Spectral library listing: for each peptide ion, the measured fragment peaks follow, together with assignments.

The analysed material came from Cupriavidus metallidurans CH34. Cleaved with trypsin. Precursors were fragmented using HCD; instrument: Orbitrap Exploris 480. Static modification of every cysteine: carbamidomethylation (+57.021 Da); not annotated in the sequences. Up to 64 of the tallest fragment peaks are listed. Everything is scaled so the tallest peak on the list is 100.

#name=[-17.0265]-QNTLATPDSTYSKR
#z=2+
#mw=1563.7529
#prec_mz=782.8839
Peak m/z|Rel. Int.|label
152.0565|11|
173.0923|7|internal AT
175.1191|17|y1
187.1433|6|
244.1631|5|
281.1245|6|
299.1355|7|a3
309.1189|13|b3-18
327.1287|53|b3
394.2113|15|
395.1959|9|
412.2185|23|a4
422.2038|12|b4-18
440.2126|45|b4
477.2418|12|y8^2
511.2498|13|b5
546.2862|5|
612.3048|5|b6
741.3919|25|y6
766.3835|7|
773.8854|8|precursor-18^2
774.3766|10|precursor-17^2
856.4186|8|y7
936.4723|6|
953.4681|100|y8
1010.4904|11|
1054.5168|41|y9
1107.5370|7|y10-18
1117.9825|6|
1125.5461|37|y10
END
Confidence: very high

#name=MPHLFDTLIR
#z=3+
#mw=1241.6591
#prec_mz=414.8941
Peak m/z|Rel. Int.|label
159.0916|33|
166.0608|35|
175.1190|100|y1
183.1130|28|
199.1446|45|
204.2838|21|
209.1274|23|
223.1544|37|
227.1392|33|
229.1198|21|
235.1191|78|
251.1489|34|
255.1452|26|
272.1721|73|
288.2027|53|y2
312.1532|40|
380.2036|21|
385.2533|24|
449.2062|30|
502.3345|58|y4
571.3358|66|
617.3538|37|
746.4229|21|y6-18
764.4324|52|y6
765.4208|23|
877.5119|45|y7
914.0987|18|
982.5302|19|
END
Confidence: very high

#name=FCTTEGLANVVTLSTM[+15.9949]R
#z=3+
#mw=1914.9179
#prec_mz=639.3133
Peak m/z|Rel. Int.|label
157.1333|9|
158.0927|10|y1-17
159.0764|7|
159.0917|8|
165.1022|28|
169.0976|10|
171.1123|7|
173.1291|11|
175.1193|35|y1
183.1493|8|
185.0929|9|
185.1291|8|
185.1647|14|
186.0875|28|
186.1226|17|
187.0714|7|
187.1441|27|
197.1284|10|
201.1236|14|
213.1581|18|
214.1185|8|
215.1390|13|
221.1284|14|
229.1183|7|
240.1342|9|
242.1855|8|
249.1241|8|
285.1564|7|internal ANV
308.1071|15|b2
359.2052|7|y3-64
389.2503|9|
423.2011|9|y3
446.2344|34|y4-64
488.3226|17|
489.2819|10|
510.2350|37|y4
559.3206|28|y5-64
587.3870|10|
602.3661|7|
616.3354|7|
623.3195|33|y5
658.4218|11|
660.3687|100|y6-64
660.5115|7|
678.2532|8|b6-18
696.2645|15|b6
724.3663|71|y6
759.4368|87|y7-64
773.4446|10|
786.3990|8|
791.3445|10|b7-18
804.4249|12|
809.3481|16|b7
823.4352|48|y7
833.4141|7|
858.5042|11|y8-64
862.3823|8|b8-18
880.3943|11|b8
888.4739|32|
905.4658|22|
972.5387|11|
994.4301|12|b9
1001.5615|9|
1094.4642|7|
END
Confidence: very high